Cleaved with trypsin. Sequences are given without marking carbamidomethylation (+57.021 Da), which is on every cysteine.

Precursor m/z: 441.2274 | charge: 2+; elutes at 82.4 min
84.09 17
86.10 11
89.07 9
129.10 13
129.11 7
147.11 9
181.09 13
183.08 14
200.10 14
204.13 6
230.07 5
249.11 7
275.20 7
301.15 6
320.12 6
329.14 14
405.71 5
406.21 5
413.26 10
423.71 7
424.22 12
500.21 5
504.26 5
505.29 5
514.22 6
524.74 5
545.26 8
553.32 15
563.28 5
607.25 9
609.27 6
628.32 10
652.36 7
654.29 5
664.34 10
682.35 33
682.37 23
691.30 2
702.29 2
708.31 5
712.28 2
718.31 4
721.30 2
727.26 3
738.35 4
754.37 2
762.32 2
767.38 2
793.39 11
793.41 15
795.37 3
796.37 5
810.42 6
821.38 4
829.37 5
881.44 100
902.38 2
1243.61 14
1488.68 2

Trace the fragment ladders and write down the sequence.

The 2+ precursor at m/z 441.2274 corresponds to a neutral mass of 880.440 Da.

From a start of water plus a proton (19.018), the y ions read from the C-terminal end:
y? 553.32: +534.30 = an unread stretch
y? 682.37: +129.05 = E
y? 810.42: +128.05 = Q
From the last y ion to the intact peptide (MH+): 71.03 = A

Here is the b series, read from the N-terminus and starting from a proton (1.007):
b2 200.10: +199.09 = a gap that could be A + Q
b3 329.14: +129.04 = E
b5 607.25: +278.11 = a gap that could be D + Y, or F + M
From the end of the b ladder to the whole peptide (MH+, less water): 256.19 = a gap consistent with K + K

Sequence with mass gaps: AQE{278.11}{256.19}.

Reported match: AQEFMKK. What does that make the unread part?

FM weighs 278.109, for the gap of 278.11.
KK weighs 256.190, for the gap of 256.19.
Whole peptide: calculated 880.448 Da, measured 880.440.

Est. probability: 0.95
Assignments:
m/z 553.32: y(4)
m/z 682.37: y(5)
m/z 810.42: y(6)
m/z 405.71: y(6)(2+)
m/z 200.10: b(2)
m/z 329.14: b(3)
m/z 607.25: b(5)
m/z 129.10: y(1)-H2O
m/z 664.34: y(5)-H2O
m/z 793.39: y(6)-NH3
m/z 183.08: b(2)-NH3
m/z 301.15: a(3)